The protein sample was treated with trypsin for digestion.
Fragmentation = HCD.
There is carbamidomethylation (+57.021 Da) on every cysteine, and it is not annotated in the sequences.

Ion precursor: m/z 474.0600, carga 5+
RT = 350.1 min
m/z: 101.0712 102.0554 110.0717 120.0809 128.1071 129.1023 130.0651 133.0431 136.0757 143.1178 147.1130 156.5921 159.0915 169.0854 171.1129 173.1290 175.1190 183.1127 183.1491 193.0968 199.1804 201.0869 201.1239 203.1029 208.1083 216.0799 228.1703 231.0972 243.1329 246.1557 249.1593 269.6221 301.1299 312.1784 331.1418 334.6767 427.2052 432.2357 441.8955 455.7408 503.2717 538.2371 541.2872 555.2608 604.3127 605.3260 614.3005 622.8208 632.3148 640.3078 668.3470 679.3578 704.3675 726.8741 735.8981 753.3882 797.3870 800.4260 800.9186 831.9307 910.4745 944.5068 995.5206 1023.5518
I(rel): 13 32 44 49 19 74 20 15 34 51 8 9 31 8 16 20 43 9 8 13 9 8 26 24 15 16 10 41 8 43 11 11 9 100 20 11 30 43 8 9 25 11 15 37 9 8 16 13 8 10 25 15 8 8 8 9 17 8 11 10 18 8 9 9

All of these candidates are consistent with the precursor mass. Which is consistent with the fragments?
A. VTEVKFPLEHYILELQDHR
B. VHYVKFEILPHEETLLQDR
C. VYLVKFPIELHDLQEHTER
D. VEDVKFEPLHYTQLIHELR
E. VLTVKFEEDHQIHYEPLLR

Answer: A (VTEVKFPLEHYILELQDHR).

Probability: 90%
Explained peaks:
* 175.1190 = y1
* 312.1784 = y2
* 156.5921 = y2^2
* 427.2052 = y3
* 555.2608 = y4
* 668.3470 = y5
* 334.6767 = y5^2
* 797.3870 = y6
* 910.4745 = y7
* 455.7408 = y7^2
* 1023.5518 = y8
* 441.8955 = y10^3
* 726.8741 = y11^2
* 831.9307 = y13^2
* 201.1239 = b2
* 538.2371 = y4-NH3
* 269.6221 = y4-NH3^2
* 503.2717 = y8-H2O^2
* 183.1127 = b2-H2O
* 173.1290 = a2
* 203.1029 = int. TE-CO
* 228.1703 = int. VK
* 231.0972 = int. TE
* 243.1329 = int. LE
* 301.1299 = int. HY
* 640.3078 = int. PLEHY
* 753.3882 = int. PLEHYI
* 101.0712 = immonium Q
* 102.0554 = immonium E
* 110.0717 = immonium H
* 120.0809 = immonium F
* 136.0757 = immonium Y